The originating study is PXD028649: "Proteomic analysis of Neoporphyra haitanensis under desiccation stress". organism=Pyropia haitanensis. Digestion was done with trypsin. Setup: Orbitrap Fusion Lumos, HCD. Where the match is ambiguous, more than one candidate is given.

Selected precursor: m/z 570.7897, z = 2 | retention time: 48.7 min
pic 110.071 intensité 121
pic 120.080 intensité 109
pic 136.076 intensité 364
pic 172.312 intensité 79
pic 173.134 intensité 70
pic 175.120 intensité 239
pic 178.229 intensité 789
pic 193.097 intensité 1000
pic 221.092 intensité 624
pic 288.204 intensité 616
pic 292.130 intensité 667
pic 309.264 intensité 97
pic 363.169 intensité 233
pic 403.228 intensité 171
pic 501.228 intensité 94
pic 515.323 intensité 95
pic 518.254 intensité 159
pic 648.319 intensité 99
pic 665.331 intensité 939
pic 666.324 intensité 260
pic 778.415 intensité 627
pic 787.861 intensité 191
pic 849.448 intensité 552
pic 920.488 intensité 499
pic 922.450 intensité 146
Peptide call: GYAAIFDDLR
Chance of being right: 99%
Modified residues: none
Bond coverage: 8 of 9
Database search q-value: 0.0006
Protein match: Uncharacterized protein (I4F81_010392, A0ACC3CCR9)
Measured neutral mass: 1139.565 Da
Peptide ends: one end was not made by the enzyme
Residues the ladder does not order: G1-Y2
Explained peaks:
- 193.097: a2+
- 665.331: y5+
- 292.130: b3+
- 778.415: y6+
- 221.092: b2+
- 288.204: y2+
- 849.448: y7+
- 920.488: y8+
- 136.076: Y immonium
- 175.120: y1+
- 363.169: b4+
- 403.228: y3+
- 518.254: y4+
- 120.080: F immonium
- 501.228: y4-NH3+